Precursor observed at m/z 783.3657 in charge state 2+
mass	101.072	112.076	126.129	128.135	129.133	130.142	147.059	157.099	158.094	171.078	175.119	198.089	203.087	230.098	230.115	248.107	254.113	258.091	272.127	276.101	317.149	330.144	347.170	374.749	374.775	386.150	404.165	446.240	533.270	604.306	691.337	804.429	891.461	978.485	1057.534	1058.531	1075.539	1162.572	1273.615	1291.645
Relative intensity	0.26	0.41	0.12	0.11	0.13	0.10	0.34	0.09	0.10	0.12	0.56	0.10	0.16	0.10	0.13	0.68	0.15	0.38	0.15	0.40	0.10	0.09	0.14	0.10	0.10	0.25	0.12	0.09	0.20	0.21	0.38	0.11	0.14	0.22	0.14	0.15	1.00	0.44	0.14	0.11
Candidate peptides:
1) (+43.01)-MTQSPSSLSASVGDR (confidence 0.99)
Elemental formula: C61H104N20O26S | Precursor error: +1.1 ppm | Intensity explained: 81% | Bond coverage: 12 of 14 | Observed mass: 1564.717 Da
Ion assignments:
imm. Q	101.072
a1	147.059
VG internal	157.099
y1-NH3	158.094
y1	175.119
TQ internal	230.115
a2	248.107
SPS-H2O internal	254.113
b2-H2O	258.091
SPS internal	272.127
b2	276.101
TQS internal	317.149
y3-NH3	330.144
y3	347.170
b3-H2O	386.150
b3	404.165
y4	446.240
y5	533.270
y6	604.306
y7	691.337
y8	804.429
y9	891.461
y10	978.485
y11-H2O	1057.534
y11-H2O iso1	1058.531
y11	1075.539
y12	1162.572
y13-NH3	1273.615

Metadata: Sample origin: Homo sapiens. A parallel-group case-control clinical study asked how the transitions from chronic cigarette smoke exposure to early COPD are reflected in the induced sputum proteome. Age- and gender-matched current healthy smokers, current-smoker COPD patients, former smokers and never smokers were sampled. Cell-free sputum supernatants were quantified by isobaric (TMT) labelling, with matched sets multiplexed per run and acquired in two modes. Sample conditions: material: induced sputum supernatant. Fragmentation: HCD.